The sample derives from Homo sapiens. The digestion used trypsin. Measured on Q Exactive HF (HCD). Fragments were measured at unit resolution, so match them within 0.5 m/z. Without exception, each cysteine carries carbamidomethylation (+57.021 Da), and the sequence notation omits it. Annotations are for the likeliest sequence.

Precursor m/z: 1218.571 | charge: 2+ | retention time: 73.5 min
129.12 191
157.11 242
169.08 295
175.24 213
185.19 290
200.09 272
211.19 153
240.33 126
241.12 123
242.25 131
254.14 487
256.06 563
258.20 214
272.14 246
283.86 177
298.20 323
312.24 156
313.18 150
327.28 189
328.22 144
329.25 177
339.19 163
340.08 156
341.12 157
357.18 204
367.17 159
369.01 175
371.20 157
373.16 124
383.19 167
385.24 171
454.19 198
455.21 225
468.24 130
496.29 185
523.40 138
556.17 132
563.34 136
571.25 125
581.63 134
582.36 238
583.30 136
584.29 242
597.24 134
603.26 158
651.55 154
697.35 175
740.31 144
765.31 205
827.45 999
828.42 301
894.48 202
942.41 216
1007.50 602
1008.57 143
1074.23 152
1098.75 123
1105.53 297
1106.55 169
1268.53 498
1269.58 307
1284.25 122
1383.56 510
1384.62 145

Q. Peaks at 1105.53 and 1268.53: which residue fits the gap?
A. Peak-to-peak difference 163.00; matches tyrosine (Y), residue mass 163.06.

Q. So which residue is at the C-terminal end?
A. R (arginine).

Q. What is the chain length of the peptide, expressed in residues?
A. It contains 21 residues.

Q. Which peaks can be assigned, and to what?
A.
m/z 827.45: y7
m/z 256.06: b3
m/z 1383.56: y11
m/z 1268.53: y10
m/z 1269.58: y10 iso1
m/z 828.42: y7 iso1
m/z 1105.53: y9
m/z 157.11: y1-H2O
m/z 584.29: b6
m/z 455.21: b5
m/z 942.41: y8
m/z 175.24: y1
m/z 327.28: b4
m/z 697.35: b7
m/z 1106.55: y9 iso1
m/z 603.26: y5
m/z 1384.62: y11 iso1
m/z 740.31: y6
m/z 373.16: y3-NH3

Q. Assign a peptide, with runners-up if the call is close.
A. AAIAQELNELDYYDSHNVNTR (very strong, 99%)

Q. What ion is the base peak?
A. The ion y7 gives the peak at m/z 827.45; it corresponds to the last 7 residues (SHNVNTR), charge 1+.

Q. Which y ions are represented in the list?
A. y1, y5, y6, y7, y8, y9, y10 and y11.

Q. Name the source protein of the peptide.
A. Alpha-actinin-4 (ACTN4, O43707), residues 474 to 494.